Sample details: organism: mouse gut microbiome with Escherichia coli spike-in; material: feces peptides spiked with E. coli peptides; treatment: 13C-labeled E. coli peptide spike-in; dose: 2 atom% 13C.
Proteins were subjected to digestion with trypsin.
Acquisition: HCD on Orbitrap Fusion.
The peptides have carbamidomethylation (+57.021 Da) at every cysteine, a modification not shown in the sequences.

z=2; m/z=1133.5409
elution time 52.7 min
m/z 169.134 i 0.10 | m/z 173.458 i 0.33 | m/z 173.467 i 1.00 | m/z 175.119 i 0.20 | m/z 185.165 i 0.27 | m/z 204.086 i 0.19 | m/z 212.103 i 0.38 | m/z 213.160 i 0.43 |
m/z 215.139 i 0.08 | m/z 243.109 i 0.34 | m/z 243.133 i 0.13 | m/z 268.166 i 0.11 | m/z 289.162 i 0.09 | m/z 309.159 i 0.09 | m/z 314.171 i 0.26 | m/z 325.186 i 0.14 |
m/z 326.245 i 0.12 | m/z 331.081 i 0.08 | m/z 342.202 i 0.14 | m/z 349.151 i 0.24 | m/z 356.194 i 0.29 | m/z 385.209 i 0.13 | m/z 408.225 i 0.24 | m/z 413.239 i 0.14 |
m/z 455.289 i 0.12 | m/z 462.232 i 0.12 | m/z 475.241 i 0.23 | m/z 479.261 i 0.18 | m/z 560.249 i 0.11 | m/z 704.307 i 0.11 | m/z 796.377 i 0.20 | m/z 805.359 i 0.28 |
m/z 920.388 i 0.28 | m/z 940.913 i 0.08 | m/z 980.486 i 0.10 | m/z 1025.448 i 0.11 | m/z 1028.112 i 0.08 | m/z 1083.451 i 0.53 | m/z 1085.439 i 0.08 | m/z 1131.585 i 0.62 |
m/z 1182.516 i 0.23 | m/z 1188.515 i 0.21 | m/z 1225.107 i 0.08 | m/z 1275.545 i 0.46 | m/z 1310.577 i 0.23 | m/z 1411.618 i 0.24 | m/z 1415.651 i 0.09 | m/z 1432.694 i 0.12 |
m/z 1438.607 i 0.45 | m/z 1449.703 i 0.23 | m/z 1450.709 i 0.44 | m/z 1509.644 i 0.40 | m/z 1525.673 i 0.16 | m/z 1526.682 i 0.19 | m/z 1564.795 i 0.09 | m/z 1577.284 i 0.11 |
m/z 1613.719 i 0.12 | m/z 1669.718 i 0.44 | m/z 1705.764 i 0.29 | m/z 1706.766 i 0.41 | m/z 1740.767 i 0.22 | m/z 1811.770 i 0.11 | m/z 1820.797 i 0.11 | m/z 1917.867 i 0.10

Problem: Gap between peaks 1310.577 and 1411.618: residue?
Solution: Gap: 101.041 | Match: threonine (T) | Residue mass: 101.048

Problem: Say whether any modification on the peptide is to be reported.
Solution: No modifications to list.

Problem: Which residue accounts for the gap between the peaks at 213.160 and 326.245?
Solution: Measured gap 113.085 versus residue mass 113.084: a match to leucine or isoleucine (L/I).

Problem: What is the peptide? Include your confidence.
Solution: LVLEAAGSNTQVYDTNDWNR [very high, 99%]

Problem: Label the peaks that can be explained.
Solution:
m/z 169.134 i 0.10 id none | m/z 173.458 i 0.33 id none | m/z 173.467 i 1.00 id none | m/z 175.119 i 0.20 id y1 | m/z 185.165 i 0.27 id a2 | m/z 204.086 i 0.19 id none | m/z 212.103 i 0.38 id none | m/z 213.160 i 0.43 id b2 |
m/z 215.139 i 0.08 id none | m/z 243.109 i 0.34 id none | m/z 243.133 i 0.13 id none | m/z 268.166 i 0.11 id none | m/z 289.162 i 0.09 id y2 | m/z 309.159 i 0.09 id none | m/z 314.171 i 0.26 id int. LEA | m/z 325.186 i 0.14 id none |
m/z 326.245 i 0.12 id b3 | m/z 331.081 i 0.08 id none | m/z 342.202 i 0.14 id int. VLE | m/z 349.151 i 0.24 id none | m/z 356.194 i 0.29 id none | m/z 385.209 i 0.13 id int. LEAA | m/z 408.225 i 0.24 id none | m/z 413.239 i 0.14 id int. VLEA |
m/z 455.289 i 0.12 id b4 | m/z 462.232 i 0.12 id none | m/z 475.241 i 0.23 id y3 | m/z 479.261 i 0.18 id none | m/z 560.249 i 0.11 id none | m/z 704.307 i 0.11 id y5 | m/z 796.377 i 0.20 id none | m/z 805.359 i 0.28 id y6 |
m/z 920.388 i 0.28 id y7 | m/z 940.913 i 0.08 id none | m/z 980.486 i 0.10 id none | m/z 1025.448 i 0.11 id none | m/z 1028.112 i 0.08 id none | m/z 1083.451 i 0.53 id y8 | m/z 1085.439 i 0.08 id none | m/z 1131.585 i 0.62 id none |
m/z 1182.516 i 0.23 id y9 | m/z 1188.515 i 0.21 id none | m/z 1225.107 i 0.08 id none | m/z 1275.545 i 0.46 id none | m/z 1310.577 i 0.23 id y10 | m/z 1411.618 i 0.24 id y11 | m/z 1415.651 i 0.09 id none | m/z 1432.694 i 0.12 id none |
m/z 1438.607 i 0.45 id none | m/z 1449.703 i 0.23 id none | m/z 1450.709 i 0.44 id none | m/z 1509.644 i 0.40 id none | m/z 1525.673 i 0.16 id y12 | m/z 1526.682 i 0.19 id y12 iso1 | m/z 1564.795 i 0.09 id none | m/z 1577.284 i 0.11 id none |
m/z 1613.719 i 0.12 id none | m/z 1669.718 i 0.44 id y14 | m/z 1705.764 i 0.29 id none | m/z 1706.766 i 0.41 id none | m/z 1740.767 i 0.22 id y15 | m/z 1811.770 i 0.11 id none | m/z 1820.797 i 0.11 id none | m/z 1917.867 i 0.10 id none

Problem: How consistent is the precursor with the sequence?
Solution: The deviation from the calculated m/z of 1133.5404 is +0.5 ppm.

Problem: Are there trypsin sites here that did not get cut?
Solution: The peptide contains none.

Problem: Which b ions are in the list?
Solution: b2, b3 and b4.

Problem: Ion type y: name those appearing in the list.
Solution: y1, y2, y3, y5, y6, y7, y8, y9, y10, y11, y12, y14 and y15.